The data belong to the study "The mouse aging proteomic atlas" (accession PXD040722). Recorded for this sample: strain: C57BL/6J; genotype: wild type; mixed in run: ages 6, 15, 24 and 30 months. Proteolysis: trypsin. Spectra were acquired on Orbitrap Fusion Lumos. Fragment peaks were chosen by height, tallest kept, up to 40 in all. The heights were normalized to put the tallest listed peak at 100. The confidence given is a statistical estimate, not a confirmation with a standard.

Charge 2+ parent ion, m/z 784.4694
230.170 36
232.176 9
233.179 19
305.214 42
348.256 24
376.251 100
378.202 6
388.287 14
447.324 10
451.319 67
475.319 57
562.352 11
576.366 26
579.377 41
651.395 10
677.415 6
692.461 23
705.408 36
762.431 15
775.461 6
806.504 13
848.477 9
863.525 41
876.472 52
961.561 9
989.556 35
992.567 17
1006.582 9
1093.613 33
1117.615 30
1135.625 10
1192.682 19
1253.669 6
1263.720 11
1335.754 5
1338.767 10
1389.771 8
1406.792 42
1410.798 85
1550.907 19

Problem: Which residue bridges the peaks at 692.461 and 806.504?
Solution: The residue mass of asparagine (N) is 114.043, which matches the gap of 114.043.

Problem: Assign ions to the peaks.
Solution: 451.319 is y1 +K[+304.2071]; 579.377 is y2 +Q; 692.461 is y3 +L; 806.504 is y4 +N; 863.525 is y5 +G; 992.567 is y6 +E; 1093.613 is y7 +T; 1192.682 is y8 +V; 376.251 is b1 +[+304.2071]-A; 475.319 is b2 +V; 576.366 is b3 +T; 705.408 is b4 +E; 762.431 is b5 +G; 876.472 is b6 +N; 989.556 is b7 +L; 1117.615 is b8 +Q; 562.352 is y2-NH3; 348.256 is a1; 447.324 is a2; 677.415 is a4; 848.477 is a6; 961.561 is a7; 775.461 is precursor-H2O^2; 305.214 is cleaved tag

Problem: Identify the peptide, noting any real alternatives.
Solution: [+304.2071]-AVTEGNLQK[+304.2071]
How sure: very strong

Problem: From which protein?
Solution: Immunity-related GTPase family M protein 3 (Igtp, Q9DCE9), residues 60 to 68.

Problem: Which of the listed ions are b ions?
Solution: b1, b2, b3, b4, b5, b6, b7 and b8.